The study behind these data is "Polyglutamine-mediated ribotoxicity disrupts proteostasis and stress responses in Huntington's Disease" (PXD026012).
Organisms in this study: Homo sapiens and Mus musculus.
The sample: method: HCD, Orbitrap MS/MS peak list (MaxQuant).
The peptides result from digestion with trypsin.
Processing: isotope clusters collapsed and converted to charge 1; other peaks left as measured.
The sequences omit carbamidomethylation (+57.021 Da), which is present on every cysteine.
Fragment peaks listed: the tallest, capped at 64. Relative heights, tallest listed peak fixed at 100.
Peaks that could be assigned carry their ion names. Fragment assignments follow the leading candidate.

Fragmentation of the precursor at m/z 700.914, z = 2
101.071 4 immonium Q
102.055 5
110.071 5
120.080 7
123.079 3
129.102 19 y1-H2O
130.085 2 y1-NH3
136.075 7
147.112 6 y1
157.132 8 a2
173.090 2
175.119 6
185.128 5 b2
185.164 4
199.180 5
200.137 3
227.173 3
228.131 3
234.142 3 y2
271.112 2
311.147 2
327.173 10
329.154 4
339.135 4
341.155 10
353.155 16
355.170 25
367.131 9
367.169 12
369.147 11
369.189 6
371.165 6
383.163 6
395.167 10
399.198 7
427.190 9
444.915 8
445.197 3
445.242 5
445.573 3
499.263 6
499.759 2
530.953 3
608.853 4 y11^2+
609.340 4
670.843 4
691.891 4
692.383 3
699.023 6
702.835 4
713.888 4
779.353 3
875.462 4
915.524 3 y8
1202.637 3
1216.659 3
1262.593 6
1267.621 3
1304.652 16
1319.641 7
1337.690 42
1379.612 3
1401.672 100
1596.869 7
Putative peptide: AISTLNGLRLQSK (prob. 90%)
Modified residues: none | Formula: C60H109N19O19 | Backbone bonds with an ion: 4 of 12 | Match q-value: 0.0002 | Measured neutral mass: 1399.813 Da